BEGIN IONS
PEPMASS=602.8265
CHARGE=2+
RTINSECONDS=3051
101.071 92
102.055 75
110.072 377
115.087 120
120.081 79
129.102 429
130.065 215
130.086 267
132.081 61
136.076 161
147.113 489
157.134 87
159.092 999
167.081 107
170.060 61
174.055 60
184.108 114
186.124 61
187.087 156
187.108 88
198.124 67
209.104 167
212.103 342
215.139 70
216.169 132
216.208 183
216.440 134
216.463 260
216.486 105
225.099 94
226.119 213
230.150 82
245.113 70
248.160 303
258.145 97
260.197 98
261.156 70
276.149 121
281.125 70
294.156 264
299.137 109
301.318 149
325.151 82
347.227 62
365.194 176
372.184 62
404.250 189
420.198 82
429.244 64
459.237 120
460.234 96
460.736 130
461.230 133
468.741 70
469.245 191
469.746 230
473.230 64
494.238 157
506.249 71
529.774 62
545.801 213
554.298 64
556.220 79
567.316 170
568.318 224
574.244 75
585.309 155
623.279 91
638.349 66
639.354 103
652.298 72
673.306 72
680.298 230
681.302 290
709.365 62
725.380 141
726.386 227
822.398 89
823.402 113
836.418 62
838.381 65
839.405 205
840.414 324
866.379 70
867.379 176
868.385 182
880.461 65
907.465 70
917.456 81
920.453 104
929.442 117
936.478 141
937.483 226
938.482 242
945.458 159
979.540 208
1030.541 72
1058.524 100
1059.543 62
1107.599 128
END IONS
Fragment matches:
* 101.071 = imm Q
* 129.102 = y1-H2O
* 130.086 = y1-NH3
* 136.076 = imm Y
* 147.113 = y1
* 159.092 = imm W
* 198.124 = a2
* 226.119 = b2
* 260.197 = y2
* 429.244 = y3-NH3
* 473.230 = b7^2
* 506.249 = internal-RYW
* 529.774 = b8^2
* 554.298 = y8^2
* 880.461 = y6
* 945.458 = b7
* 979.540 = y7
* 1030.541 = a8
* 1058.524 = b8
* 1107.599 = y8
Suggested sequence: PQVDRYWLK, 95%
Molecular formula: C57H85N15O14 | Calculated monoisotopic mass: 1203.6400 Da | Precursor error: -1.3 ppm | Intensity explained: 26% | Bond coverage: 5 of 8 | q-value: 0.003 | Precursor neutral mass: 1203.638 Da | Order not fixed by the main ion series: D4-W7

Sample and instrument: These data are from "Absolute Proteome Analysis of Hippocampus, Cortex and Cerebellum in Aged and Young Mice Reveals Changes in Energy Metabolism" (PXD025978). The sample was obtained from Mus musculus. Sample conditions: strain: C57BL/10J; extract: SDS lysate, MED FASP LysC and trypsin digest. Digested with trypsin. Tandem mass spectra were obtained on Q Exactive HF by means of HCD fragmentation.